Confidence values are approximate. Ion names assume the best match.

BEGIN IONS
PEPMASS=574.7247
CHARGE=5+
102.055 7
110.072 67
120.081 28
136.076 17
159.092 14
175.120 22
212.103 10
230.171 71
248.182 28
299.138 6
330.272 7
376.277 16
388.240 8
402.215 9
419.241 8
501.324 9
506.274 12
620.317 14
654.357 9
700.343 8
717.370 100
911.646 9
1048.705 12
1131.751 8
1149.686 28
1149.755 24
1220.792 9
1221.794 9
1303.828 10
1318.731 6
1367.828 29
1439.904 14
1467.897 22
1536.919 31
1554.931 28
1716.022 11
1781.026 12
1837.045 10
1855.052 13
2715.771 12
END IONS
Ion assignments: y1 (175.12), y3 (419.24), y4 (506.27), y5 (620.32), y6 (717.37), b4 (911.65), b5 (1048.71), b6 (1149.76), b7 (1220.79), b8 (1367.83), y3-NH3 (402.22), y6-NH3 (700.34), b6-H2O (1131.75), b8-CH4SO (1303.83), a1 (330.27), internal PN (212.10), internal PNS (299.14), imm H (110.07), imm F (120.08), imm W (159.09), tag ion (230.17), b7 isotope (1221.79)
Top hit: K(+229.16)PVK(+229.16)HTAM(+15.99)VSWGGVSIPNSPFR - fair; (+229.16)-KPVK(+229.16)HTAM(+15.99)VSWGGVSIPNSPFR - speculative
Localization is not certain.
Protein: Filamin-A (FLNA, P21333)
Residues: 739-760
Measured neutral mass: 2868.587 Da

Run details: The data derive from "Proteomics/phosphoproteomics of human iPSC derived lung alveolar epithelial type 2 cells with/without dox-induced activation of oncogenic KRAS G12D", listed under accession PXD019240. Sampled organism(s): Homo sapiens. Recorded for this sample: strain: iPSC line with NKX2-1 GFP and SFTPC tdTomato reporters; material: iPSC-derived alveolar epithelial type 2 cells; genotype: doxycycline-inducible KRAS G12D in AAVS1; extract: whole proteome; tmt mix: doxycycline vs vehicle. Enzyme: trypsin. Tandem mass spectra were obtained on Q Exactive HF-X. The peak lists were processed by MaxQuant, which moves fragments of known charge to their 1+ m/z.